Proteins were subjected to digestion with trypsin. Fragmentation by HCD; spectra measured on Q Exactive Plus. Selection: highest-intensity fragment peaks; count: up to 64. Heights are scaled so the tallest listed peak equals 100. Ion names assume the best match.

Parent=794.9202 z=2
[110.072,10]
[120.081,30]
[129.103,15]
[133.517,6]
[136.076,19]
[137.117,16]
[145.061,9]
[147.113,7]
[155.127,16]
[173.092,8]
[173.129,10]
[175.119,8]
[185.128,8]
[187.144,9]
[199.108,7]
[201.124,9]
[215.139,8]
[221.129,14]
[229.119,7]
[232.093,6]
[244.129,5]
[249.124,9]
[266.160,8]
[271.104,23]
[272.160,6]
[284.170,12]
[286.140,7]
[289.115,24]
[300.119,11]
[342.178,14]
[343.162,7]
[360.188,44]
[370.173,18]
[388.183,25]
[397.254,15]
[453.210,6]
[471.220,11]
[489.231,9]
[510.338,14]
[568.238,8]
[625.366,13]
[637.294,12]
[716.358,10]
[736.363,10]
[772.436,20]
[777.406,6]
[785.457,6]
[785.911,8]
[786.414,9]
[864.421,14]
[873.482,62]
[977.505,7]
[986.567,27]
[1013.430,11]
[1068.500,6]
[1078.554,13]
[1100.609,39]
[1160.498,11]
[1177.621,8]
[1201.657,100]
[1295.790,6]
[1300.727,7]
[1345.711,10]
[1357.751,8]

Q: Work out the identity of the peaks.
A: 155.127 -> y1 | 284.170 -> y2 | 397.254 -> y3 | 510.338 -> y4 | 625.366 -> y5 | 772.436 -> y6 | 873.482 -> y7 | 986.567 -> y8 | 1100.609 -> y9 | 1201.657 -> y10 | 1300.727 -> y11 | 1357.751 -> y12 | 145.061 -> b2 | 232.093 -> b3 | 289.115 -> b4 | 388.183 -> b5 | 489.231 -> b6 | 716.358 -> b8 | 137.117 -> y1-H2O | 266.160 -> y2-H2O | 271.104 -> b4-H2O | 370.173 -> b5-H2O | 471.220 -> b6-H2O | 360.188 -> a5 | 785.911 -> precursor-H2O++ | 786.414 -> precursor-NH3++ | 173.129 -> internal VT-CO | 187.144 -> internal LT-CO | 201.124 -> internal VT | 215.139 -> internal LT | 221.129 -> internal TF-CO | 229.119 -> internal DL | 244.129 -> internal SGV | 249.124 -> internal TF | 120.081 -> imm(F)

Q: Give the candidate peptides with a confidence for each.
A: SGSGVTNLTFDLLEK(+8.01), 0.99

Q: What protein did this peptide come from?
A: GH07286p (Dmel\CG13850, Q9VD14), residues 513 to 527.

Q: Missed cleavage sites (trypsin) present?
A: Zero missed sites.